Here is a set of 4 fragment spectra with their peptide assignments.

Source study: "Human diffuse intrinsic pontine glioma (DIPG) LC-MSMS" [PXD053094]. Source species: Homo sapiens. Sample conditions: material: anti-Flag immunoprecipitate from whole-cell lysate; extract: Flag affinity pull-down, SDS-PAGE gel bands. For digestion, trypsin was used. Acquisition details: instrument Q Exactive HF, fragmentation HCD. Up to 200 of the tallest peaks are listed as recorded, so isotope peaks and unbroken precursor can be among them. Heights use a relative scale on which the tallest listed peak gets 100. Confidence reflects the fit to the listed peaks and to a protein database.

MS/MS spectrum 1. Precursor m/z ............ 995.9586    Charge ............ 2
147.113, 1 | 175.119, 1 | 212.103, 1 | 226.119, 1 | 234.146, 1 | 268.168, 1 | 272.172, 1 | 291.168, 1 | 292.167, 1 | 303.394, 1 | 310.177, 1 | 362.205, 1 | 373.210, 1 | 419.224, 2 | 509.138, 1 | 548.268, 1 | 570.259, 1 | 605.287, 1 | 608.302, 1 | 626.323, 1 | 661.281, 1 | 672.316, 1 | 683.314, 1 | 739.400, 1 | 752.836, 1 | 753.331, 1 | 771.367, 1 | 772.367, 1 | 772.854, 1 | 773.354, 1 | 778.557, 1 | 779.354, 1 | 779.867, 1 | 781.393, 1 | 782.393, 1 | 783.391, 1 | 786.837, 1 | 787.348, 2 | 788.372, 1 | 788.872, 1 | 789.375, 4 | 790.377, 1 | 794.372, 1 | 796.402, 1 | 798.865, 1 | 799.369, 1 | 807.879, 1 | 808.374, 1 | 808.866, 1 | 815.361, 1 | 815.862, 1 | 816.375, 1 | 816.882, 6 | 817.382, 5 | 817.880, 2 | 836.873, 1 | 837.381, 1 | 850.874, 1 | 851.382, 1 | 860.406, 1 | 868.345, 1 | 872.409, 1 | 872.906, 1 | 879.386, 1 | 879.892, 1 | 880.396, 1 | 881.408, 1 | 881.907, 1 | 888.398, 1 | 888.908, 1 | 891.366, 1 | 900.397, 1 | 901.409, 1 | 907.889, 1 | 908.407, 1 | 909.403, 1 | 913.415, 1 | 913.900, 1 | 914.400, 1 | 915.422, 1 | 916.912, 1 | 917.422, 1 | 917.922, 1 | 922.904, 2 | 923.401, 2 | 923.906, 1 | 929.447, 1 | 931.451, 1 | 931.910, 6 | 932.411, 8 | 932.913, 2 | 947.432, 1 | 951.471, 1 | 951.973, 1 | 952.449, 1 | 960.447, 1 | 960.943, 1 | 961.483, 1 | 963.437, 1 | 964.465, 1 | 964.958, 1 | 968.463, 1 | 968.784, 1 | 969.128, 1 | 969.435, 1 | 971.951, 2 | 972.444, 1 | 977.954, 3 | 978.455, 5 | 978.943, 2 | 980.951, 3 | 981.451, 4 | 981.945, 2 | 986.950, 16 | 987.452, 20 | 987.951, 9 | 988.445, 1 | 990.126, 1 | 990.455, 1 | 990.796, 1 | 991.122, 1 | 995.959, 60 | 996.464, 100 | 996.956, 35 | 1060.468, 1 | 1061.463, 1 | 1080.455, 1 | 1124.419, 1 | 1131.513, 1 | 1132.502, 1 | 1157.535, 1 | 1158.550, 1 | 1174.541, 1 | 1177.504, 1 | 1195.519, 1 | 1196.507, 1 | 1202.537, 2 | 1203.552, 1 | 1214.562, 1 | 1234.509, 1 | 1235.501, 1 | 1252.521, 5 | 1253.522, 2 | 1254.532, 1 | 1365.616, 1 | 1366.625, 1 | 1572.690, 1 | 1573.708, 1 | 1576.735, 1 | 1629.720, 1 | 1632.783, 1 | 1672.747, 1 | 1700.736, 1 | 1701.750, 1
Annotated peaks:
- y1, 147.11
- b3-H2O, 212.10
- y2, 234.15
- internal GPL, 268.17
- y3, 291.17
- y4, 362.21
- y5, 419.22
- y6, 548.27
- y7, 605.29
- b7-H2O, 608.30
- b7, 626.32
- y15++, 683.31
- b8, 739.40
- y9-H2O, 771.37
- y9-H2O iso1, 772.37
- y17-NH3++, 779.87
- y17++, 788.37
- y17++ iso1, 788.87
- y9, 789.38
- y9 iso1, 790.38
- y18-H2O++, 807.88
- y18-H2O++ iso1, 808.37
- y18++, 816.88
- y18++ iso1, 817.38
- y18++ iso2, 817.88
- y10, 860.41
- y19-H2O++, 872.41
- y19-H2O++ iso1, 872.91
- y20-NH3++, 908.41
- y20++, 916.91
- y20++ iso1, 917.42
- y20++ iso2, 917.92
- y11, 931.45
- y21++, 960.45
- y21++ iso1, 960.94
- prec-H2O++, 986.95
- prec-H2O++ iso1, 987.45
- prec-H2O++ iso2, 987.95
- prec-H2O++ iso3, 988.45
- prec++, 995.96
- prec++ iso1, 996.46
- b11, 1060.47
- b11 iso1, 1061.46
- y12-H2O, 1080.46
- b12, 1131.51
- y13-H2O, 1177.50
- y13, 1195.52
- b13, 1202.54
- y14-H2O, 1234.51
- y14-H2O iso1, 1235.50
- y14, 1252.52
- y14 iso1, 1253.52
- y14 iso2, 1254.53
- y15, 1365.62
- y15 iso1, 1366.63
- b17, 1572.69
- b18, 1629.72
- y18, 1632.78
- b19, 1700.74
- b19 iso1, 1701.75
Putative peptide: ASAEGPLLGPEAAPSGEGAGSK with a potassium ion in place of a proton (+37.956 Da) (unlocalised), very likely, 90%

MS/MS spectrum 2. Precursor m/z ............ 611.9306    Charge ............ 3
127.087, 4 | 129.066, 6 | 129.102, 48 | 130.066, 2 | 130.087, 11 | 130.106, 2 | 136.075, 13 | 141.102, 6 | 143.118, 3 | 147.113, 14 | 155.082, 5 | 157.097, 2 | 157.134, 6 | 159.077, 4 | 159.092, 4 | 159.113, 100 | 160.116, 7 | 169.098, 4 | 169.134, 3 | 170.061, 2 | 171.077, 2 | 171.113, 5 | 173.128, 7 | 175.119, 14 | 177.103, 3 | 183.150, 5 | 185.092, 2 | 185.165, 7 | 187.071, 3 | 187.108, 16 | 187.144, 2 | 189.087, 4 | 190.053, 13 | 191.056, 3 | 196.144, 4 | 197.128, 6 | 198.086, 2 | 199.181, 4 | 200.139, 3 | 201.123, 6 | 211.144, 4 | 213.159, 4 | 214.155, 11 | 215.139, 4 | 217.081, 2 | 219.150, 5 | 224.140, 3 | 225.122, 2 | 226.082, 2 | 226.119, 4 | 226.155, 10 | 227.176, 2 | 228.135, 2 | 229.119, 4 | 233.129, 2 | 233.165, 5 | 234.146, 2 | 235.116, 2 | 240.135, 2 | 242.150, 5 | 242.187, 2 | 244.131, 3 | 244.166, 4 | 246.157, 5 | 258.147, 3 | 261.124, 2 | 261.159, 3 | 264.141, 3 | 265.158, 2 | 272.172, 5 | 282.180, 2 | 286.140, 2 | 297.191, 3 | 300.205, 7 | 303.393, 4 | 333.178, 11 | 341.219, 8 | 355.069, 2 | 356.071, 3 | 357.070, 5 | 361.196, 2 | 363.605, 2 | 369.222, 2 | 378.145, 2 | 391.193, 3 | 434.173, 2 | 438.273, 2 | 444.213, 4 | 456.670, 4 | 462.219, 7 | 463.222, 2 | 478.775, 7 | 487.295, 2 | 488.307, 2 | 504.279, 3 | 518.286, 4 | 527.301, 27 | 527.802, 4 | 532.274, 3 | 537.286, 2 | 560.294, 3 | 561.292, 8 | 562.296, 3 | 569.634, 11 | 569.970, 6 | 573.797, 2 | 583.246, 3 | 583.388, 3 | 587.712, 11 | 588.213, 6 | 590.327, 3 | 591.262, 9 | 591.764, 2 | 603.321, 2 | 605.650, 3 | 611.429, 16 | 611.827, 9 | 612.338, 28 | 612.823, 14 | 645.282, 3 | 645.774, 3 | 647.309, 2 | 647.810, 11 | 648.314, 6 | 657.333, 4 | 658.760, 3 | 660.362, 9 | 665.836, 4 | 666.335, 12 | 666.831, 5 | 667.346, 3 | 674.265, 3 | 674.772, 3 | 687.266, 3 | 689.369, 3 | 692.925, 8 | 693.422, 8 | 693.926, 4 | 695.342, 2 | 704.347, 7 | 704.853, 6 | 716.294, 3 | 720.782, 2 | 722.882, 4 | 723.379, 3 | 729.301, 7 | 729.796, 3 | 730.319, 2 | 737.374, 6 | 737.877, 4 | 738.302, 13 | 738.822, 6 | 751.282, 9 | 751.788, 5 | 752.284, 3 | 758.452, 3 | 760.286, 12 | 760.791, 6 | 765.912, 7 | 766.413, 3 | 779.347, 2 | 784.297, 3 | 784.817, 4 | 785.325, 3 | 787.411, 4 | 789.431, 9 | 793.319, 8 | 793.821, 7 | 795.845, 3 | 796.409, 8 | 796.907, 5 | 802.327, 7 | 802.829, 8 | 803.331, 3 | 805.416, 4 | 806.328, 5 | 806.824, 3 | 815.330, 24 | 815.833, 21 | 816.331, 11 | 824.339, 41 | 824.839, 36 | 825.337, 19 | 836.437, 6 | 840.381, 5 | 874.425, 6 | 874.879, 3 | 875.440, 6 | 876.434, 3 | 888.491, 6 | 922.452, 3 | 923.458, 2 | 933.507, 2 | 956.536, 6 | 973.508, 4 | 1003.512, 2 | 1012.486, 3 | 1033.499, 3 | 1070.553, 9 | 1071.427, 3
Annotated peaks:
- y1-H2O, 129.10
- y2-NH3++, 130.07
- y1-NH3, 130.09
- y1-H2O iso1, 130.11
- y1, 147.11
- a2, 159.11
- a2 iso1, 160.12
- b2-H2O, 169.10
- b2, 187.11
- b3-H2O, 226.12
- b3, 244.13
- y2-H2O, 258.15
- internal VEG, 286.14
- y3, 333.18
- y4-H2O, 444.21
- y4, 462.22
- y4 iso1, 463.22
- y5, 561.29
- y5 iso1, 562.30
- y11++, 645.28
- y6, 660.36
- y15-H2O++, 815.33
- y15-H2O++ iso1, 815.83
- y15-H2O++ iso2, 816.33
- y15++, 824.34
- y15++ iso1, 824.84
- y15++ iso2, 825.34
- y8, 922.45
- y8 iso1, 923.46
- y9-H2O, 1071.43
Putative peptide: SVGDGETVEFDVVEGEK, carrying a calcium ion in place of two protons (+37.947 Da) at an undetermined site, very likely, 90%

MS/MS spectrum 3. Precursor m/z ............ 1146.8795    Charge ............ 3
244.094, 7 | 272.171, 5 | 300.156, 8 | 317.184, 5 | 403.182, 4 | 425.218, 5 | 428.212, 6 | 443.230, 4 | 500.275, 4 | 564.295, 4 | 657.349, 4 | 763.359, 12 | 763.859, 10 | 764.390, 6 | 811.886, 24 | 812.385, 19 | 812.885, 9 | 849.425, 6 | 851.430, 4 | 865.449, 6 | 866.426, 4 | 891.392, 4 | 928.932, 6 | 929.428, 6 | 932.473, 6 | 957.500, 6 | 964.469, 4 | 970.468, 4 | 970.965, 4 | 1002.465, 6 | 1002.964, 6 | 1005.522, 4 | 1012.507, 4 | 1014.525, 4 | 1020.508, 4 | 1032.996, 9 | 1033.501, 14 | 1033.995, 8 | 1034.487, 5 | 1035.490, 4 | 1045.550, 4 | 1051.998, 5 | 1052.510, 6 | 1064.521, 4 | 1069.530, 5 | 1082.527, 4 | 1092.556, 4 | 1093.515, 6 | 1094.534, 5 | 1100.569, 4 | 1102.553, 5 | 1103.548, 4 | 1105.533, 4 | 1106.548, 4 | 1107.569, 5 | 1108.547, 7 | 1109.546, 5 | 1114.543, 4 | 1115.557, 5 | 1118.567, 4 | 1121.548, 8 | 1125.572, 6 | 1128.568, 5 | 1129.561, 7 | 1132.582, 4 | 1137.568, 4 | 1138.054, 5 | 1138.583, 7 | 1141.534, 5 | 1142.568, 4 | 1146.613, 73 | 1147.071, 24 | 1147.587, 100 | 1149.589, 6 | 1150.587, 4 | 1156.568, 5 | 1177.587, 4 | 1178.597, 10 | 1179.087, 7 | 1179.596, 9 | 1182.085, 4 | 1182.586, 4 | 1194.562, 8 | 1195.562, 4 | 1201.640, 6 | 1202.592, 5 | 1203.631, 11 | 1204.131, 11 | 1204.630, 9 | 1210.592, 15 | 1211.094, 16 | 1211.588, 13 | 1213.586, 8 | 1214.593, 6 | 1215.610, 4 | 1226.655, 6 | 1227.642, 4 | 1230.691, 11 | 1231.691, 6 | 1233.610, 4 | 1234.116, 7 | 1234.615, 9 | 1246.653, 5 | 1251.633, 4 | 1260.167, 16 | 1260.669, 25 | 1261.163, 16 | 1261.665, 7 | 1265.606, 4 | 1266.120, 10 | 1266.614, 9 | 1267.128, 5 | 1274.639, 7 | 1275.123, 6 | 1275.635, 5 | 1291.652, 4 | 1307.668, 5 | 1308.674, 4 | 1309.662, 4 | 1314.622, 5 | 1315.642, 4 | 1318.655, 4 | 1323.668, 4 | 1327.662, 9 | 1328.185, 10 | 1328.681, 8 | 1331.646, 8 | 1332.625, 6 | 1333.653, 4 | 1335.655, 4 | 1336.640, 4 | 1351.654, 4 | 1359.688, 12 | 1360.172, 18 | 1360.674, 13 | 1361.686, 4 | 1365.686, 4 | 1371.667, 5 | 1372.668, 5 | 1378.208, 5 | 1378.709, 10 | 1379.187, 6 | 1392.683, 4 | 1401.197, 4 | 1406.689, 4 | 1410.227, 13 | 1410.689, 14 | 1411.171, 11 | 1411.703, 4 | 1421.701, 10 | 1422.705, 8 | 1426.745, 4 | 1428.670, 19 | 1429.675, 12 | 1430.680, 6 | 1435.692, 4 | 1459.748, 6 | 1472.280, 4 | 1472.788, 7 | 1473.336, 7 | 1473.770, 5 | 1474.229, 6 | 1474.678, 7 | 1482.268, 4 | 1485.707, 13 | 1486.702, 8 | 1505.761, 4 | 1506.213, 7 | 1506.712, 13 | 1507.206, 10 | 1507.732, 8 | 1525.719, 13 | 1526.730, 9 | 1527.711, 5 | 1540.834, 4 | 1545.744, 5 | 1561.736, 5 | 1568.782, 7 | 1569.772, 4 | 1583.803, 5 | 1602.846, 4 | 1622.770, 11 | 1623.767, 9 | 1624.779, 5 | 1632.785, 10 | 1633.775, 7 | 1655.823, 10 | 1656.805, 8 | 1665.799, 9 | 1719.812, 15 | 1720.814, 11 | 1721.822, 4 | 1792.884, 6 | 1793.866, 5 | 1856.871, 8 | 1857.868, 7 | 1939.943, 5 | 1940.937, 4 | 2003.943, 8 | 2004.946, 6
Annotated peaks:
- internal GLQ[+0.9840], 300.16
- y6, 764.39
- y7, 865.45
- y18++, 928.93
- y18++ iso1, 929.43
- y19-CH4SO++, 970.47
- y19-CH4SO++ iso1, 970.97
- y19++, 1002.47
- y19++ iso1, 1002.96
- y8, 1012.51
- y20++, 1052.00
- y9, 1069.53
- y21++, 1108.55
- b22++, 1141.53
- y11-CH4SO, 1149.59
- y11-CH4SO iso1, 1150.59
- y10, 1156.57
- y23-CH4SO++, 1178.60
- y22++, 1182.09
- y22++ iso1, 1182.59
- y23++, 1210.59
- y23++ iso1, 1211.09
- y23++ iso2, 1211.59
- y11, 1213.59
- y11 iso1, 1214.59
- y24-H2O++, 1266.12
- y24-H2O++ iso1, 1266.61
- y24++, 1275.12
- y24++ iso1, 1275.64
- y13-CH4SO, 1307.67
- y13-CH4SO iso1, 1308.67
- y12, 1314.62
- y25++, 1331.65
- y26-NH3++, 1351.65
- y26++, 1360.17
- y26++ iso1, 1360.67
- y13, 1371.67
- y13 iso1, 1372.67
- y27++, 1410.69
- y15-CH4SO, 1421.70
- y15-CH4SO iso1, 1422.71
- y14, 1428.67
- y14 iso1, 1429.68
- y14 iso2, 1430.68
- y15, 1485.71
- y15 iso1, 1486.70
- y29++, 1561.74
- y16-CH4SO, 1568.78
- y16-CH4SO iso1, 1569.77
- y16, 1632.79
- y16 iso1, 1633.78
- y17, 1719.81
- y17 iso1, 1720.81
- y17 iso2, 1721.82
- y18, 1856.87
- y18 iso1, 1857.87
- y19-CH4SO, 1939.94
- y19-CH4SO iso1, 1940.94
- y19, 2003.94
- y19 iso1, 2004.95
Putative peptide: LSDQC[+71.0371]TGLQ[+0.9840]GFLVFHSFGGGTGSGFTSLLM[+15.9949]ER at M+1, very likely, 90%

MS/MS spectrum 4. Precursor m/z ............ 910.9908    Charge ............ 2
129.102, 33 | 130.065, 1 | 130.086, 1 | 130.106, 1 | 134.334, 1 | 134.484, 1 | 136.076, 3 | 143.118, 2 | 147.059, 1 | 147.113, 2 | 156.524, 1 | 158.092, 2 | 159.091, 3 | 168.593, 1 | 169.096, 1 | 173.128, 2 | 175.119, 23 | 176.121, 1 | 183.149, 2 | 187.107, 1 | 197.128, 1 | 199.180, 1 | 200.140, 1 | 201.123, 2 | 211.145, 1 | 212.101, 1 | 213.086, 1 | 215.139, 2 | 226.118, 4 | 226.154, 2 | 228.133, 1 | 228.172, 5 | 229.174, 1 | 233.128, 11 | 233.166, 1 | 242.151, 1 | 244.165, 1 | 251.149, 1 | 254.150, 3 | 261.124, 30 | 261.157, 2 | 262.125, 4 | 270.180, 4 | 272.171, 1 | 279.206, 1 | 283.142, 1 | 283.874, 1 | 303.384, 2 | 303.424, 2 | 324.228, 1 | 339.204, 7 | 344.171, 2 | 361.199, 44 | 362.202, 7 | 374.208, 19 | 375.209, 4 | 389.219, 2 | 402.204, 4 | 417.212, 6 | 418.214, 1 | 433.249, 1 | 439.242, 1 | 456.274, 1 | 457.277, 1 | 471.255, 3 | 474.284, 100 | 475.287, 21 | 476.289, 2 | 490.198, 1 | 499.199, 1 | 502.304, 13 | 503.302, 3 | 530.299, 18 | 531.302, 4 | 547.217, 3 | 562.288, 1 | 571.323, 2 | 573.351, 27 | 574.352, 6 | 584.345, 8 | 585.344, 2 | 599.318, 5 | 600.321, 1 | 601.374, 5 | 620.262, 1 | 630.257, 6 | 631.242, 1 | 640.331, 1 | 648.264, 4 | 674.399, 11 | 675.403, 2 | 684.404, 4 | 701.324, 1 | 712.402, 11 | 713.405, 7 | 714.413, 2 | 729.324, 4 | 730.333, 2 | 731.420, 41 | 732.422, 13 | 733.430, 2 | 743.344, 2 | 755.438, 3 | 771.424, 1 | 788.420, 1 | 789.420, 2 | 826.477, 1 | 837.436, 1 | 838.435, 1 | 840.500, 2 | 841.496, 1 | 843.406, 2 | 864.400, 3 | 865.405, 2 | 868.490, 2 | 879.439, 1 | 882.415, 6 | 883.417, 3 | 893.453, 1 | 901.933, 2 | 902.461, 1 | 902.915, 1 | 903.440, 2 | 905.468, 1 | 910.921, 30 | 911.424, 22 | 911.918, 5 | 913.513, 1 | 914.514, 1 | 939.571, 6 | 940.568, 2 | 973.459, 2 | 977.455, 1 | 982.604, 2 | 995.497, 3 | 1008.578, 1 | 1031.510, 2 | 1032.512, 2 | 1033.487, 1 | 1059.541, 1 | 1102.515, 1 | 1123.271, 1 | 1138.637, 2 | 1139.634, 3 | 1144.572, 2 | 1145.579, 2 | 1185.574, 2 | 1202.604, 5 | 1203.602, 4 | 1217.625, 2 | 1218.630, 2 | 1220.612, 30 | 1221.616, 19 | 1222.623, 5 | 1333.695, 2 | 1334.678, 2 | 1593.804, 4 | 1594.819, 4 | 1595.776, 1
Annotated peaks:
- imm Y, 136.08
- y1-NH3, 158.09
- imm W, 159.09
- internal TV-CO, 173.13
- y1, 175.12
- y1 iso1, 176.12
- internal TV, 201.12
- b2-NH3, 211.15
- internal PQ, 226.12
- internal KP, 226.15
- b2, 228.17
- b2 iso1, 229.17
- internal PY-CO, 233.13
- internal QI, 242.15
- internal PY, 261.12
- internal PY iso1, 262.13
- internal LPQ, 339.20
- y2-NH3, 344.17
- y2, 361.20
- y2 iso1, 362.20
- internal PYL, 374.21
- internal PYL iso1, 375.21
- internal KPY, 389.22
- y3-H2O, 456.27
- y3, 474.28
- y3 iso1, 475.29
- y3 iso2, 476.29
- internal PQIC[+47.9847], 490.20
- internal KPYL, 502.30
- internal PQIC[+47.9847]G, 547.22
- y9++, 562.29
- y4, 573.35
- y4 iso1, 574.35
- b5-NH3, 584.35
- b5-NH3 iso1, 585.34
- internal PYLPQ, 599.32
- internal PYLPQ iso1, 600.32
- b5, 601.37
- internal PQIC[+47.9847]GT, 648.26
- y5, 674.40
- y5 iso1, 675.40
- internal PYLPQI, 712.40
- internal PYLPQI iso1, 713.41
- internal PYLPQI iso2, 714.41
- y6, 731.42
- y6 iso1, 732.42
- y6 iso2, 733.43
- b7, 826.48
- y7-H2O, 864.40
- y7-H2O iso1, 865.41
- y7, 882.42
- y7 iso1, 883.42
- b8, 939.57
- b8 iso1, 940.57
- y8, 995.50
- y10-H2O, 1202.60
- y10-H2O iso1, 1203.60
- y10, 1220.61
- y10 iso1, 1221.62
- y10 iso2, 1222.62
- y11, 1333.70
- y13, 1593.80
- y13 iso1, 1594.82
Putative peptide: VKPYLPQIC[+47.9847]GTVLWR, very likely, 85% / another sequence or form, long shot, 15%